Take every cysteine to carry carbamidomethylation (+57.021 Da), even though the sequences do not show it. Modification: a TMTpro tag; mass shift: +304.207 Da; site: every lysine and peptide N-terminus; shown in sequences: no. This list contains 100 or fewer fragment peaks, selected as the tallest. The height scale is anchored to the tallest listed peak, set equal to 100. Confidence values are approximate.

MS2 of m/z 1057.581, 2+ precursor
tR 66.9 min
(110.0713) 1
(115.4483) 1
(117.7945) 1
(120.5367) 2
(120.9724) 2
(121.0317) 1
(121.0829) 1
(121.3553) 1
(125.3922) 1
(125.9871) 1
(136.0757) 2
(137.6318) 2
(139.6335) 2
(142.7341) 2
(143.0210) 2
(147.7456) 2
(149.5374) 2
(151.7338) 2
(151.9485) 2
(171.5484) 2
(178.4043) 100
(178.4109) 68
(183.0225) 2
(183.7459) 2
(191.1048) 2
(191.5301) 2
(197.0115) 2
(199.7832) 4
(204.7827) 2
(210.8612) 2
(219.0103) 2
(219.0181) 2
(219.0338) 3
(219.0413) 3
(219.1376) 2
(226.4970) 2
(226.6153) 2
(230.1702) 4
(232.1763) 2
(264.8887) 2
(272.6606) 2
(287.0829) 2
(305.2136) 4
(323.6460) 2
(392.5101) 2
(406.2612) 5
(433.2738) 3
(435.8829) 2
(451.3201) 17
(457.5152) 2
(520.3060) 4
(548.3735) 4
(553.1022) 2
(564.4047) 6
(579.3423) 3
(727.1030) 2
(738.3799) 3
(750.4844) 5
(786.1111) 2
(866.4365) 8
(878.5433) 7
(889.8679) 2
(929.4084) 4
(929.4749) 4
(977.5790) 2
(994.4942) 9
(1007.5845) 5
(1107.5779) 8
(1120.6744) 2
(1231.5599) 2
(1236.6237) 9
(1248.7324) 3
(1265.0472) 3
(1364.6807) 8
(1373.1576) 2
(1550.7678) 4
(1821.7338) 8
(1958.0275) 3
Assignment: TNSMQQLEQWIK (99%)
Modified residues: only the fixed ones | Molecular formula: C81[13C]14H154N20[15N]4O27S | Calculated mass: 2113.1487 Da | Bond coverage: 10 of 11 | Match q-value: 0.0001 | Organism: Homo sapiens | Observed mass: 2113.147 Da
Peaks accounted for: tag ion (305.21) | b1 (406.26) | y1 (451.32) | b2 (520.31) | y2 (564.40) | a3 (579.34) | b4 (738.38) | y3 (750.48) | b5 (866.44) | y4 (878.54) | b6 (994.49) | y5 (1007.58) | b7 (1107.58) | y6 (1120.67) | b8 (1236.62) | y7 (1248.73) | b9 (1364.68) | b10 (1550.77)

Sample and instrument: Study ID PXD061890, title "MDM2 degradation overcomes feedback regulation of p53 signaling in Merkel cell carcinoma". Sample: Homo sapiens. The proteins were cleaved with trypsin. Setup: Orbitrap Fusion Lumos, HCD.